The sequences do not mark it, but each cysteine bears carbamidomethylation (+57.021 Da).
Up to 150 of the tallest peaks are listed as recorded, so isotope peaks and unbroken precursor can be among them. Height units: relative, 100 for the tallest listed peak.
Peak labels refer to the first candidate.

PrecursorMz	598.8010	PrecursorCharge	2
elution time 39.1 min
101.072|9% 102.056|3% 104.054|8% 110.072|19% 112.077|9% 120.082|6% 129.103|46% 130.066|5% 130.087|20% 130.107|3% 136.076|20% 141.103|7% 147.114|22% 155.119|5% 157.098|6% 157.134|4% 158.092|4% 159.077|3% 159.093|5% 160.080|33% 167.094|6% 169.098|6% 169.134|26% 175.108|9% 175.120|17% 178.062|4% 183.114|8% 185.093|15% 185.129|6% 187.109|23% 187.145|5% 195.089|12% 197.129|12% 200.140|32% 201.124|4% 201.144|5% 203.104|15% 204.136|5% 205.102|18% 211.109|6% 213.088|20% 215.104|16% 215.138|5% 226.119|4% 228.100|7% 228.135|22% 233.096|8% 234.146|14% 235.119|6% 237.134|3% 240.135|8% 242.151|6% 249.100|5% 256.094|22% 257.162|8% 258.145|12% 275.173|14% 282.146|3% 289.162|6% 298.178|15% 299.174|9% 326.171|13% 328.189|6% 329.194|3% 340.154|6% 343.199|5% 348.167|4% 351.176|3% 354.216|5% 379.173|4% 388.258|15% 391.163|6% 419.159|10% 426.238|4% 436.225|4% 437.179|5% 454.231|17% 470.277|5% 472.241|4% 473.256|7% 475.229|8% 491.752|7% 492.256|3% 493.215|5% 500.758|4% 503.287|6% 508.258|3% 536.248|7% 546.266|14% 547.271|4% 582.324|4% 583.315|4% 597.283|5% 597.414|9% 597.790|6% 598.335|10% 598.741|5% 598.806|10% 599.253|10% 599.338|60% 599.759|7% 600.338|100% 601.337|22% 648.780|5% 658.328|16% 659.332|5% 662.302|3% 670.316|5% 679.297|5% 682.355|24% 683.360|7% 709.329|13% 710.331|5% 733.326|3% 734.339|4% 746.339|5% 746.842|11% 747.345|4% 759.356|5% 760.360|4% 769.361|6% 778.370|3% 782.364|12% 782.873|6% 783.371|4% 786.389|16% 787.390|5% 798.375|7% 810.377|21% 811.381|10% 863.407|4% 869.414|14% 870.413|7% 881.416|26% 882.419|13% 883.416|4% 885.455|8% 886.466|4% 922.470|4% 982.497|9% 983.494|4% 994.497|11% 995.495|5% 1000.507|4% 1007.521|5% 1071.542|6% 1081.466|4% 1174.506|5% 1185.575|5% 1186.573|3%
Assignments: 175.120: y1 +R, 289.162: y2 +N, 475.229: y4 +GE, 546.266: y5 +A, 709.329: y6 +Y, 810.377: y7 +T, 881.416: y8 +A, 994.497: y9 +I, 203.104: b2 +TT, 158.092: y1-NH3, 863.407: y8-H2O, 185.093: b2-H2O, 298.178: b3-H2O, 175.108: a2, 598.806: parent²⁺, 102.056: immonium E, 136.076: immonium Y, 547.271: y5 M+1, 710.331: y6 M+1, 811.381: y7 M+1, 882.419: y8 M+1, 883.416: y8 M+2, 995.495: y9 M+1
Potential peptides:
1) TTIATYAGENR (99%)
PTMs: none; Elemental formula: C50H81N15O19; Species: Candida albicans; Order taken from the database: G8-E9
Likely co-fragmented peptide: MTPSGHNWVQGQGSGPR, 3+, precursor 599.28. Ions: 233.096: b2, 329.194: y3, 658.328: y7, 786.389: y8, 885.455: y9, 1071.542: y10, 1185.575: y11

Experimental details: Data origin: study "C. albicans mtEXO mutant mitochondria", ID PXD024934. The analysed material came from Candida albicans. The sample: material: isolated mitochondria; extract: FASP trypsin digest. Enzymatic digestion was performed using trypsin. Instrument used: LTQ Orbitrap Elite. Fragmentation used: HCD.